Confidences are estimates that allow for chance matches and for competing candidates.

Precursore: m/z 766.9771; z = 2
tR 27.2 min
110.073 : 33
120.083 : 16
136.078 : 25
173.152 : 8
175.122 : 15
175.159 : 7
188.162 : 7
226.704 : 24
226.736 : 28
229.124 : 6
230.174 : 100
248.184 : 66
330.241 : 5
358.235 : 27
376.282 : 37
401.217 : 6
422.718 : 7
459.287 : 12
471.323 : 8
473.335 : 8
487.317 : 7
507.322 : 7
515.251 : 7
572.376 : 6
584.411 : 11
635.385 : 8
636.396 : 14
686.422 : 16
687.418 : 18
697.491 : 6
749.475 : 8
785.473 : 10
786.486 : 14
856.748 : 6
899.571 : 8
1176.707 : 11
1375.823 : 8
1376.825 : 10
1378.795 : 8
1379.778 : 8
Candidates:
#1 [TMT6plex]-QTINVIQMK[TMT6plex] (prob. 99%)
Calculated monoisotopic mass: 1531.9162 Da; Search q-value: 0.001; Measured neutral mass: 1531.940 Da
Fragment assignments: 376.282 = y1, 507.322 = y2, 635.385 = y3, 358.235 = b1, 459.287 = b2, 572.376 = b3, 686.422 = b4, 785.473 = b5, 330.241 = a1, 230.174 = cleaved tag

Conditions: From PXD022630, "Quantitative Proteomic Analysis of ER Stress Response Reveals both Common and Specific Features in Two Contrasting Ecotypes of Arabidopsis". The sample was prepared from Arabidopsis thaliana. Recorded for this sample: material: whole seedlings. Enzyme: trypsin. Fragmentation: HCD; instrument: Q Exactive.